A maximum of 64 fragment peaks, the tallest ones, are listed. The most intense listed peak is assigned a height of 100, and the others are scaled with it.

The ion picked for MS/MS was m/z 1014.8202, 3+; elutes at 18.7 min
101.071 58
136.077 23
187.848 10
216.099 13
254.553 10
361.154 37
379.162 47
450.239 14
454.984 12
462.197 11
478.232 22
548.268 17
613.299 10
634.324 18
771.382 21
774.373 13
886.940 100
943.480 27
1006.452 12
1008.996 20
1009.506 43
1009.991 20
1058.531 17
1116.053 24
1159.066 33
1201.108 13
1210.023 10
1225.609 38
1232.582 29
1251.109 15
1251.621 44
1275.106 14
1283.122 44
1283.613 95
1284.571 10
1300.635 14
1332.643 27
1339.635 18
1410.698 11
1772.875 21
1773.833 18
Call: YSQVTM[Oxidation]SNVMLPQHANPSGNVHGGEIMK (prob. 99%)
Modified residues: oxidation on M6; Chemical formula: C128H204N38O42S3; Calculated mass: 3041.4157 Da; Precursor mass error: +7.6 ppm; Share of listed intensity explained: 77%; Cleavages seen: 14 of 27; From protein: Acyl-CoA hydrolase (DEACI_0894, A0A8S0WEL1); Organism: Acididesulfobacillus acetoxydans; Observed mass: 3041.439 Da
Identified fragments: y17(2+) = 886.940 | y24(2+) iso1 = 1283.613 | imm(Q) = 101.071 | b3 = 379.162 | y24(2+) = 1283.122 | y19(2+) iso1 = 1009.506 | y12 = 1225.609 | b3-18 = 361.154 | y22(2+) = 1159.066 | y23(2+) = 1232.582 | y25(2+) = 1332.643 | y18(2+) = 943.480 | imm(Y) = 136.077 | b4 = 478.232 | y7 = 771.382 | y17 = 1772.875 | y19(2+) = 1008.996 | y6 = 634.324 | y13 = 1339.635 | y20(2+) = 1058.531 | y24-64(2+) = 1251.109 | a4 = 450.239 | SQ internal = 216.099 | y15(2+) = 774.373 | y14 = 1410.698 | y12(2+) = 613.299

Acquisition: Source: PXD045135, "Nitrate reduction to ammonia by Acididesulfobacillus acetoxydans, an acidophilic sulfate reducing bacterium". The specimen is from Acididesulfobacillus acetoxydans. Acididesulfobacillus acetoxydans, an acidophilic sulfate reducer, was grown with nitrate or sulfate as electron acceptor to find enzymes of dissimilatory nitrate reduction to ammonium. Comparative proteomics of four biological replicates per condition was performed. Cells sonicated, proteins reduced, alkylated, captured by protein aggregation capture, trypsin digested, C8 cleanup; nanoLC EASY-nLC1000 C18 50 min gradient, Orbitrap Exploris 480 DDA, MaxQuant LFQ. Sample details: strain: DSM 29876; material: cells; medium: anoxic basal medium with glycerol and yeast extract; time: mid-exponential phase; treatment: nitrate as electron acceptor (20 mM nitrate). Digestion of the proteins employed trypsin. Data were collected with HCD fragmentation on Orbitrap Exploris 480.